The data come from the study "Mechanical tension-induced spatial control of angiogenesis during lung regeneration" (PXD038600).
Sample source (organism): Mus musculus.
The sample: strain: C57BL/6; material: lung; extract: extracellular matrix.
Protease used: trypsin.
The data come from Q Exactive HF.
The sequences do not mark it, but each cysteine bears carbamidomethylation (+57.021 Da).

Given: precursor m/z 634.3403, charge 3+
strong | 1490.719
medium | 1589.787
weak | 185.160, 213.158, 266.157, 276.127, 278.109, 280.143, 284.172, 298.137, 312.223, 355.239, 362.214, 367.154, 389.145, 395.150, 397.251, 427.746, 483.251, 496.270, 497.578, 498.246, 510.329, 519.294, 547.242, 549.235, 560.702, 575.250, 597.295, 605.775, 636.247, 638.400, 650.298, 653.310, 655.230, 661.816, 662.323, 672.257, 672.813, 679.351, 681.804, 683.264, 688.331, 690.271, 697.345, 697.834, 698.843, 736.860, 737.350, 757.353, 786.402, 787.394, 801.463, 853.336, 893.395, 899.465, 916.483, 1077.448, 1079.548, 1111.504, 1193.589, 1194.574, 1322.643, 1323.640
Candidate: VLVVPAENYDYQILHK
Match confidence: 99%
Calculated mass: 1900.0094 Da; Error: -5.5 ppm; Intensity explained: 75%; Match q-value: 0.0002; Protein: Laminin subunit alpha-3 (Lama3, Q61789); Location: 1201-1216; Taxon: Mus musculus; Measured neutral mass: 1899.999 Da
Ion assignments: 284.172 y2; 397.251 y3; 510.329 y4; 638.400 y5; 801.463 y6; 916.483 y7; 1079.548 y8; 1193.589 y9; 597.295 y9^2; 1322.643 y10; 661.816 y10^2; 697.345 y11^2; 1490.719 y12; 1589.787 y13; 213.158 b2; 312.223 b3; 266.157 y2-H2O; 899.465 y7-NH3; 653.310 y10-NH3^2; 688.331 y11-H2O^2; 736.860 y12-H2O^2; 737.350 y12-NH3^2; 786.402 y13-H2O^2; 185.160 a2; 298.137 PAE internal; 690.271 PAENYD internal; 662.323 y10^2+i; 1323.640 y10+i